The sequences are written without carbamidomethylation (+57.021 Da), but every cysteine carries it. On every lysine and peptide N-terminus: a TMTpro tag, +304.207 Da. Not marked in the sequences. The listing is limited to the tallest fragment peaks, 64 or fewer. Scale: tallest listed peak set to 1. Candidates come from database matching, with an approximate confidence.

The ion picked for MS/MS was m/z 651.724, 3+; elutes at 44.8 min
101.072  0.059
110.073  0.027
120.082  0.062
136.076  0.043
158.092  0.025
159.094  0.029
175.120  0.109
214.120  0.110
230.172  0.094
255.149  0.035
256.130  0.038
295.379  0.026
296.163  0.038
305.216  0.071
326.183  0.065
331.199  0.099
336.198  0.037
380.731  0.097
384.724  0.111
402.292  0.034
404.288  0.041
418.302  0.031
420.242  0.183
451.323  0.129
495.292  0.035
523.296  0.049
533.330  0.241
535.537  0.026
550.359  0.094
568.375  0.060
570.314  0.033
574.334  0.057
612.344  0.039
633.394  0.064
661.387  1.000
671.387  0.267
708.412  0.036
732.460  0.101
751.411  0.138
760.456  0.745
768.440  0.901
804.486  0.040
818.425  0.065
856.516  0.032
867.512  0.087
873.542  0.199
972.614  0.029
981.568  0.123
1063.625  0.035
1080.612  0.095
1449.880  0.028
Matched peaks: y1 at 175.120, y5 at 574.334, y6 at 671.387, y6++ at 336.198, y7 at 768.440, y7++ at 384.724, y8 at 867.512, b1 at 420.242, b2 at 533.330, b3 at 661.387, b4 at 760.456, b5 at 873.542, b6 at 972.614, y1-NH3 at 158.092, y7-NH3 at 751.411, b5-NH3 at 856.516, a3 at 633.394, a4 at 732.460, int VN at 214.120, int PPT at 296.163, imm Q at 101.072, cleaved tag at 305.216
Assignment: DIQVIVNVPPTVQAR
Chance of being right: 99%
Formula: C81[13C]7H150N22[15N]2O25
Share of listed intensity explained: 74%
Protein: Neural cell adhesion molecule 1 (Ncam1, P13595)
Residues: 203-217
Observed mass: 1952.150 Da

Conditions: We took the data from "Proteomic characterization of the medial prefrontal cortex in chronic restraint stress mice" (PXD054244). Biological source: Mus musculus. The sample: material: medial prefrontal cortex. Enzymatic digestion was performed using trypsin. Run on Orbitrap Fusion Lumos.